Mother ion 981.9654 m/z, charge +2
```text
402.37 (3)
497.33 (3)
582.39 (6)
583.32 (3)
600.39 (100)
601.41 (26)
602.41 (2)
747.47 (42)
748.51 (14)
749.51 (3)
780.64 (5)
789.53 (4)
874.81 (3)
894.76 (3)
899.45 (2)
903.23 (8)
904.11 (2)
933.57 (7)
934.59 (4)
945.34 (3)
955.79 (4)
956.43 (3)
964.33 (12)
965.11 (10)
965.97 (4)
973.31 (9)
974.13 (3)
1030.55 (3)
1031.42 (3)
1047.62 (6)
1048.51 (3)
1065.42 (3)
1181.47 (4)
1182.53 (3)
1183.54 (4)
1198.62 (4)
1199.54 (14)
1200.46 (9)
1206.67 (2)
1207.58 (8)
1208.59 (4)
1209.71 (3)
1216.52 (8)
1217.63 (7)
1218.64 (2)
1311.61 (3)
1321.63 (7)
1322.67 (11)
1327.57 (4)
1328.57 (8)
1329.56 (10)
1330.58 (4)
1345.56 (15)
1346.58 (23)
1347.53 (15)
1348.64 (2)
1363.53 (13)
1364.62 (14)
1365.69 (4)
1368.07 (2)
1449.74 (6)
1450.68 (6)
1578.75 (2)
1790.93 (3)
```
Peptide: GTGGLQQNC(cam)NWFPTNLR, 99%
Molecular formula: C84H127N27O26S
Precursor error: -0.2 ppm
Intensity explained: 71%
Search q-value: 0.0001
Ion assignments: 402.37 = y3+, 497.33 = b6-NH3+, 582.39 = y5-H2O+, 600.39 = y5+, 601.41 = y5+ M+1, 747.47 = y6+, 748.51 = y6+ M+1, 789.53 = y12++, 899.45 = b9-NH3+, 903.23 = y15++, 933.57 = y7+, 934.59 = y7+ M+1, 973.31 = p-H2O++, 1047.62 = y8+, 1048.51 = y8+ M+1, 1198.62 = b11-H2O+, 1199.54 = b11-NH3+, 1200.46 = b11-NH3+ M+1, 1207.58 = y9+, 1208.59 = y9+ M+1, 1216.52 = b11+, 1217.63 = b11+ M+1, 1321.63 = y10+, 1345.56 = b12-H2O+, 1346.58 = b12-NH3+, 1347.53 = b12-NH3+ M+1, 1363.53 = b12+, 1449.74 = y11+, 1450.68 = y11+ M+1

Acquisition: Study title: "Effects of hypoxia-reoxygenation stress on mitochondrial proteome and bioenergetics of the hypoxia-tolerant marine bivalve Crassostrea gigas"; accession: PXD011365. Taxon: Magallana gigas. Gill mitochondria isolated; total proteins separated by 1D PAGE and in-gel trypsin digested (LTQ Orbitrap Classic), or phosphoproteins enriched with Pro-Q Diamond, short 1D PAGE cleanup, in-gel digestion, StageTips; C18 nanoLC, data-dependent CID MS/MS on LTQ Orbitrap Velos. Sample details: material: gill mitochondria; extract: phosphoprotein-enriched mitochondrial proteins. Proteolytic enzyme: trypsin. Fragmentation used: CID. Low-resolution MS/MS; allow 0.5 m/z on fragment masses.